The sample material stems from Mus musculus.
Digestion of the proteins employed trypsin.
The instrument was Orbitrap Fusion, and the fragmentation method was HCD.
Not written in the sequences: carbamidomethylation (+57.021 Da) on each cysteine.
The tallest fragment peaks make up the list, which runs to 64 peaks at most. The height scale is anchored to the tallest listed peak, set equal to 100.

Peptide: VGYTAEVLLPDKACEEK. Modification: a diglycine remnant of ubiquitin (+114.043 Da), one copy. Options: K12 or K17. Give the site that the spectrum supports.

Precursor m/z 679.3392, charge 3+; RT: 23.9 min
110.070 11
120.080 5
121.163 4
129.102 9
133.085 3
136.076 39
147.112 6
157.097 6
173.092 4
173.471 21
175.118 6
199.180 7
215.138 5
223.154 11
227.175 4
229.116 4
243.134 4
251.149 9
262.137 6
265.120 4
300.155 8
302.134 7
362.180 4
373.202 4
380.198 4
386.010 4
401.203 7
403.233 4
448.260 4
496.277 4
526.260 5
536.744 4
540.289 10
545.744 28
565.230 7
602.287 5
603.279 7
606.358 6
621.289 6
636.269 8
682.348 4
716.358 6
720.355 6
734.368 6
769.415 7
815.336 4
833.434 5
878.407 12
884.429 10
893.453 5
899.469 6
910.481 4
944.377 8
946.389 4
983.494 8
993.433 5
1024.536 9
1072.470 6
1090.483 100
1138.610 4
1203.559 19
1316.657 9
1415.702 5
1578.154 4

Result: site K12, VGYTAEVLLPDK[GG]ACEEK. There is a fit between y1 at 147.112, y4 at 565.230 and y5 at 636.269 and K12, and none between y1 at 147.112, y4 at 565.230 and y5 at 636.269 and K17.

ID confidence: near certain, 99%
Fragment ions:
1090.483,y8
136.076,immonium Y
545.744,y8²⁺
1203.559,y9
878.407,y6
1316.657,y10
129.102,a2
300.155,int(AEV)
636.269,y5
199.180,int(LL-CO)
302.134,int(TAE)
401.203,int(TAEV)
603.279,b6-H2O
565.230,y4
147.112,y1
1072.470,y8-H2O
720.355,b7
621.289,b6
157.097,b2
833.434,b8
1415.702,y11
993.433,y7
526.260,int(PDK[GG]A)
602.287,y9²⁺
536.744,y8-H2O²⁺
229.116,int(EV)
227.175,int(LL)
815.336,int(PDK[GG]ACE)
265.120,int(YT)
173.092,int(TA)